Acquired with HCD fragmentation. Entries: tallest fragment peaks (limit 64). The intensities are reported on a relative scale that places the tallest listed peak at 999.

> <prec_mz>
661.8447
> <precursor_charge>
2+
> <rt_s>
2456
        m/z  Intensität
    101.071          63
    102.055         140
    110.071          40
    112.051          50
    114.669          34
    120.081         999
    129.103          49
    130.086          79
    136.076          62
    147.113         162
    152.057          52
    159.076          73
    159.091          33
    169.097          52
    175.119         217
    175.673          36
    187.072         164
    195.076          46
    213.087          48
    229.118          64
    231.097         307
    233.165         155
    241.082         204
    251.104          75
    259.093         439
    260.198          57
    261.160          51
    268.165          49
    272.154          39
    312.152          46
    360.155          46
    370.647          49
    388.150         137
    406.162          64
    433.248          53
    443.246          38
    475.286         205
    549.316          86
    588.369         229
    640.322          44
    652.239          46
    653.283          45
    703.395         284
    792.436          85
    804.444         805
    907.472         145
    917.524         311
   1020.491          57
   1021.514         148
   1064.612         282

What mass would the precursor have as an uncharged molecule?
It comes to 1321.675 Da, via (m/z − 1.00728) × 2.

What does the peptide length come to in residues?
11 residues.

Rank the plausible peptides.
EEFLTDLSQLK
Conf.: confident, 99%

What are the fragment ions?
147.113 [y1]; 260.198 [y2]; 475.286 [y4]; 588.369 [y5]; 703.395 [y6]; 804.444 [y7]; 917.524 [y8]; 1064.612 [y9]; 259.093 [b2]; 406.162 [b3]; 129.103 [y1-H2O]; 130.086 [y1-NH3]; 241.082 [b2-H2O]; 388.150 [b3-H2O]; 102.055 [a1]; 231.097 [a2]; 229.118 [internal DL]; 233.165 [internal FL-CO]; 261.160 [internal FL]; 443.246 [internal LTDL]; 101.071 [imm Q]; 120.081 [imm F]

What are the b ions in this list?
b2 and b3.

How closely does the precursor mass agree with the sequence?
The calculated m/z is 661.8456, so the error is -1.3 ppm.